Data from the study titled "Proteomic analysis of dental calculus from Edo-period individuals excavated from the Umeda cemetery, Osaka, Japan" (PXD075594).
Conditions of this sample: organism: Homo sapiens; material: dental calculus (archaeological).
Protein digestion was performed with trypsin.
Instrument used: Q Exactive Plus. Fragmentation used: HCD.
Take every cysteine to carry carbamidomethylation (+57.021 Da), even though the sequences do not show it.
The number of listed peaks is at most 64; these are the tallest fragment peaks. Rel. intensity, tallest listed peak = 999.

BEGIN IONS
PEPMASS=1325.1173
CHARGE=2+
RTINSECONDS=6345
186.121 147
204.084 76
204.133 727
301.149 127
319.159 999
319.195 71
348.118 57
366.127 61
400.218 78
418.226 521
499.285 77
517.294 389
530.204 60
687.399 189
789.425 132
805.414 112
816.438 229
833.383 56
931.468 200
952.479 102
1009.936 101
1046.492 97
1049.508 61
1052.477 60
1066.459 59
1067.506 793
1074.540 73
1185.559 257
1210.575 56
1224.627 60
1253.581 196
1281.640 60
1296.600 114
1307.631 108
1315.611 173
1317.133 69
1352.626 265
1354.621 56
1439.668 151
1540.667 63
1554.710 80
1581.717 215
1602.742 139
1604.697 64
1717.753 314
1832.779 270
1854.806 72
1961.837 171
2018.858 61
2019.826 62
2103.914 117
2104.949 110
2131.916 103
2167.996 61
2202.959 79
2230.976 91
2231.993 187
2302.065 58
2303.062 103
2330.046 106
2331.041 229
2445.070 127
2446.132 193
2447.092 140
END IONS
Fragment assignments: 186.121: y2-H2O, 204.133: y2, 301.149: y3-H2O, 319.159: y3, 348.118: b3-H2O, 366.127: b3, 400.218: y4-H2O, 418.226: y4, 499.285: y5-H2O, 517.294: y5, 687.399: y7, 805.414: b7, 816.438: y8, 931.468: y9, 952.479: b8, 1009.936: b18^2, 1046.492: y10, 1049.508: b9-H2O, 1066.459: b19^2, 1067.506: b9, 1185.559: y22^2, 1253.581: b11, 1296.600: y12, 1315.611: precursor-H2O^2, 1352.626: b12, 1439.668: b13, 1581.717: y15, 1602.742: b14, 1717.753: b15, 1832.779: b16, 1961.837: b17, 2018.858: b18, 2131.916: b19, 2230.976: b20, 2231.993: b20+i, 2302.065: a21, 2303.062: a21+i, 2330.046: b21, 2331.041: b21+i, 2445.070: b22
Top hit: YDSILGRFDGEVSYDDEGIVVDGK as its M+1 isotope (90%)
PTMs: none
Calculated monoisotopic mass: 2647.2290 Da